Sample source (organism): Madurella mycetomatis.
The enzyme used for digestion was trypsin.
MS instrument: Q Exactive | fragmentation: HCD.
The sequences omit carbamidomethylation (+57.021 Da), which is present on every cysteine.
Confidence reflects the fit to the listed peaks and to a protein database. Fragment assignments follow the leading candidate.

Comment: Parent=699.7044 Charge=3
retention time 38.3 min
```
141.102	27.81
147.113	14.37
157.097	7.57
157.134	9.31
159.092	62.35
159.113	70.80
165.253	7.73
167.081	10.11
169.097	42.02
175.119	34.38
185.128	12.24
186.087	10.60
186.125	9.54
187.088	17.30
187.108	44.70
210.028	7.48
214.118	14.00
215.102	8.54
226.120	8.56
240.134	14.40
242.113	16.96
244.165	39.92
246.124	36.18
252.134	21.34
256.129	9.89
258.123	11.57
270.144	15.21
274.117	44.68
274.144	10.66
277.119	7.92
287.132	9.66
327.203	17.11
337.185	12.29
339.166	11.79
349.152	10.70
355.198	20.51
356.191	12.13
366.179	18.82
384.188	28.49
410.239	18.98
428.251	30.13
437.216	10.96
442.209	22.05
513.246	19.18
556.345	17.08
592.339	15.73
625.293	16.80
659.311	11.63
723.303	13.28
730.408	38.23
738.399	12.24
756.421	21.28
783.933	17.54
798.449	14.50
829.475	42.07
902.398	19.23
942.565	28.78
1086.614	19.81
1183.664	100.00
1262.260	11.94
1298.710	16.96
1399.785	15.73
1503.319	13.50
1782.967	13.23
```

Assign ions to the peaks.
147.11 -> y1; 157.10 -> y3-H2O^2; 159.09 -> immonium W; 159.11 -> a2; 169.10 -> b2-H2O; 187.11 -> b2; 240.13 -> int(APA); 242.11 -> int(PGS); 244.17 -> y2; 246.12 -> int(SW-CO); 252.13 -> int(PAT-H2O); 256.13 -> b3-H2O; 258.12 -> int(WA); 270.14 -> int(PAT); 274.12 -> int(SW); 287.13 -> int(ATN); 355.20 -> int(PGSI); 384.19 -> int(PATN); 410.24 -> y4-H2O; 428.25 -> y4; 442.21 -> b4-H2O; 513.25 -> b5-H2O; 556.35 -> y5; 592.34 -> y12^2; 730.41 -> y7; 783.93 -> y16^2; 829.48 -> y8; 942.57 -> y9; 1086.61 -> y11; 1183.66 -> y12

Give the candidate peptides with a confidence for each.
SVSWAPATNPGSIVSSKPSPK (almost certain, 99%)

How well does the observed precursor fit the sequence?
Error +0.5 ppm vs. calculated m/z 699.7040.

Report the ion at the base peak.
The m/z 1183.664 peak is y12, meaning the last 12 residues (PGSIVSSKPSPK), charge 1+.

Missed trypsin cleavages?
Zero missed sites.

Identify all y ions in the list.
y1, y2, y4, y5, y7, y8, y9, y11, y12 and y16.